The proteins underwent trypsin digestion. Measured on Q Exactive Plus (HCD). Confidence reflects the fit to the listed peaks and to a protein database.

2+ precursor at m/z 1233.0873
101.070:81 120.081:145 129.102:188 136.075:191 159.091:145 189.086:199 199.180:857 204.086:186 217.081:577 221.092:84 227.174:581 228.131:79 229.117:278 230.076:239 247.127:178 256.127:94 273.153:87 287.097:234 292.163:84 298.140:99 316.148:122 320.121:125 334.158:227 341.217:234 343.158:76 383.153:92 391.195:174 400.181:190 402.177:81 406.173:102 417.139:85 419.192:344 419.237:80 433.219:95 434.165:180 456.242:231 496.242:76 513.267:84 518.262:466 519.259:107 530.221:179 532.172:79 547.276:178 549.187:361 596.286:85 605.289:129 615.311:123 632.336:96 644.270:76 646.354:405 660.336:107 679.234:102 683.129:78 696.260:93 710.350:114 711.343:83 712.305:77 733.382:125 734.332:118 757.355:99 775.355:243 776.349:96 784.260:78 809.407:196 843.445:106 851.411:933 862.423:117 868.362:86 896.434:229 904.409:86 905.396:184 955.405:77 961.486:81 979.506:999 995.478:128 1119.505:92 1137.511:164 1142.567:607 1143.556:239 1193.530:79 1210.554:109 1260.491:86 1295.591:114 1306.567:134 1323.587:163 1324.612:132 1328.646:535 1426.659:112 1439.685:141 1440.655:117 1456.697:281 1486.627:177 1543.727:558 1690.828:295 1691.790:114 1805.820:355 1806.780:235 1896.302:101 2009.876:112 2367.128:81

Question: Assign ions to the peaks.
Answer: 979.51 [y9], 851.41 [y8], 199.18 [a2], 1142.57 [y10], 227.17 [b2], 217.08 [int SE], 1543.73 [y13], 1328.65 [y11], 1805.82 [y15], 419.19 [int PTGY], 1456.70 [y12], 229.12 [y2-H2O], 775.36 [b7], 230.08 [int ND], 287.10 [int NDG], 341.22 [b3], 456.24 [b4], 334.16 [y3], 189.09 [int SE-CO], 136.08 [immonium Y], 400.18 [int INDG], 905.40 [b8-NH3], 434.17 [int NDGF], 247.13 [y2], 1137.51 [b10], 1323.59 [b11], 120.08 [immonium F], 159.09 [immonium W], 1439.69 [y12-NH3], 1306.57 [b11-NH3], 605.29 [int PTGYVS], 320.12 [int DGF], 316.15 [y3-H2O], 1295.59 [a11], 660.34 [b6], 757.36 [b7-H2O], 632.34 [a6], 433.22 [y4], 256.13 [int PTG], 1119.51 [b10-H2O], 904.41 [b8-H2O], 596.29 [y5], 221.09 [int GY], 513.27 [b5], 292.16 [int YK], 402.18 [int SQW], 961.49 [y9-H2O], 101.07 [immonium Q], 228.13 [int IN], 496.24 [b5-NH3], 343.16 [int IND]

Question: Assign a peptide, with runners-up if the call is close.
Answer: LINDGFDFSQWYKPTGYVSEV (confident, 99%)